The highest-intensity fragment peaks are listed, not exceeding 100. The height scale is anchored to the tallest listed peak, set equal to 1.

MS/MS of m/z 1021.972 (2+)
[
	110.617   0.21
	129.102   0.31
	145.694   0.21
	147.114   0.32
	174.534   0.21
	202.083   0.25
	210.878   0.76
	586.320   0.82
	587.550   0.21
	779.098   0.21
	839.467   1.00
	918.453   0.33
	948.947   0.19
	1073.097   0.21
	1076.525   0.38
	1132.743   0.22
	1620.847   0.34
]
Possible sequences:
  SNYDLNLM(+15.99)ASPGDEM(+15.99)LIK | 60%
Assignments:
y10 1076.525
y8 918.453
y1 147.114
y1-H2O 129.102
b2 202.083

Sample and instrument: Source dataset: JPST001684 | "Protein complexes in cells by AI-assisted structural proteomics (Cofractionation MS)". The specimen is from Bacillus subtilis subsp. subtilis str. 168. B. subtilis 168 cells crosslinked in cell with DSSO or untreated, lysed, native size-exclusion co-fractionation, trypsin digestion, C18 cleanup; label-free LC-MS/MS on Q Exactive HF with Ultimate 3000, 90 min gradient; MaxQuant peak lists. The sample: strain: 168. The digestion used trypsin.